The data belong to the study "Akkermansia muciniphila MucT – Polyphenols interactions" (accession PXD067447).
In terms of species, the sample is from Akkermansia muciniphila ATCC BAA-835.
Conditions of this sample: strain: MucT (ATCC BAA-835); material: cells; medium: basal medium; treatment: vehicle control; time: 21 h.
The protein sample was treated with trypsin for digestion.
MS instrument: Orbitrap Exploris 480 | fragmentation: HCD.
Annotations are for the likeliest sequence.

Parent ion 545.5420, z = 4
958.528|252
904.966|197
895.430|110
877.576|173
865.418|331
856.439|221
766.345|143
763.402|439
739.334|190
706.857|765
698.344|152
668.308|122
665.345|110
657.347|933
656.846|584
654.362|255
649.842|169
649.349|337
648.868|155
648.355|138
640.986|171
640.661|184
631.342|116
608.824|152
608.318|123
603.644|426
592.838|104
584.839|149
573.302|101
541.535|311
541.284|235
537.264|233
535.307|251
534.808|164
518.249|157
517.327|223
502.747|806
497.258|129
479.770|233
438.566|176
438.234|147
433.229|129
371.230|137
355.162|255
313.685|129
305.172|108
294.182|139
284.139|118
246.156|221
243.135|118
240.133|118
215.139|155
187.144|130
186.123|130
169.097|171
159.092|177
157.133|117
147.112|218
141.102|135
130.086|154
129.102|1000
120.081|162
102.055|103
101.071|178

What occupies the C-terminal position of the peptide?
Lysine, written K.

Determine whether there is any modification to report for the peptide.
Modifications to report: none.

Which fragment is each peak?
y1 147.112; y5 631.342; y10(2+) 649.349; y10(3+) 433.229; y11(2+) 706.857; y12(2+) 763.402; y13(2+) 856.439; y14(2+) 904.966; y14(3+) 603.644; b3 371.230; b5 654.362; y1-H2O 129.102; y1-NH3 130.086; y11-NH3(2+) 698.344; precursor-NH3(4+) 541.284; Q immonium 101.071; E immonium 102.055; W immonium 159.092; precursor-NH3(4+)+i 541.535

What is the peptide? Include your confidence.
KLEPWIDNMRKHINQEK (near certain)

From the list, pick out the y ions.
y1, y5, y10, y11, y12, y13 and y14.

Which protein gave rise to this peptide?
Thioredoxin domain (Amuc_1841, B2UN47), residues 298 to 314.